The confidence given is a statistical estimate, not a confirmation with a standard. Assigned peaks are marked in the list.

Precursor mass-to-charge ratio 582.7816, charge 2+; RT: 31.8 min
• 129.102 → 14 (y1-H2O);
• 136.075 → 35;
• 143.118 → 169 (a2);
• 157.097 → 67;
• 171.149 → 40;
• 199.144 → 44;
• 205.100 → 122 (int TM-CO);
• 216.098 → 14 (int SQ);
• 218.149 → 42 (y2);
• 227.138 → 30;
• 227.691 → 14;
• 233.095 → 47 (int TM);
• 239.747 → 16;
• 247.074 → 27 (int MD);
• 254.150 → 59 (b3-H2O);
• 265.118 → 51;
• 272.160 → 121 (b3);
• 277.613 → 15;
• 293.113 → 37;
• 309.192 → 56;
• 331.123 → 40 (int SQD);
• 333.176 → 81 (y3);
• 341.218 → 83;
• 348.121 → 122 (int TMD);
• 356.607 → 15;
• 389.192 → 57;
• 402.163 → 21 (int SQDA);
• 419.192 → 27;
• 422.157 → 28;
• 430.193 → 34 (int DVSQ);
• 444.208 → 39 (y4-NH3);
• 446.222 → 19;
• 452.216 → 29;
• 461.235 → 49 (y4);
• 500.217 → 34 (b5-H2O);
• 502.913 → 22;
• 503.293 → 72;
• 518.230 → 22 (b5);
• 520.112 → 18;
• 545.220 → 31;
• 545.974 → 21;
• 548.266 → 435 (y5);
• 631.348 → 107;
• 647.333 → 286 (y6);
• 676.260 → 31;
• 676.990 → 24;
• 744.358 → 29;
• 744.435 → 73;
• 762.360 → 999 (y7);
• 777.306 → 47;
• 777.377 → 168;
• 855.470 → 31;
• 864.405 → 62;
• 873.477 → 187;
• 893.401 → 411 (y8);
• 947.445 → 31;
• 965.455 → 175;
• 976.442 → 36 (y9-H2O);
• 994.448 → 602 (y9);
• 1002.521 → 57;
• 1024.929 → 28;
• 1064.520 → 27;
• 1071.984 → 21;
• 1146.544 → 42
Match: GITMDVSQDAK
P(correct): 0.99
Chemical formula: C47H81N13O19S
Theoretical neutral mass: 1163.5492 Da
Precursor mass error: -0.5 ppm
Explained intensity: 66%
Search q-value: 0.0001
Taxon: Staphylococcus aureus
Observed mass: 1163.549 Da
Order taken from the database: G1-I2, A10-K11
Probable co-eluting peptide: VVTSPSFSPDK (2+), giving b2 199.144, y4 446.222, y7 777.377, y8 864.405, y9 965.455, y10 1064.520

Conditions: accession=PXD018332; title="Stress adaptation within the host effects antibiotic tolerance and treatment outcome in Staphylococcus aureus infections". Derived from Staphylococcus aureus. Conditions of this sample: extract: insoluble protein fraction, trypsin digest. Protease: trypsin. Instrument of acquisition: Q Exactive.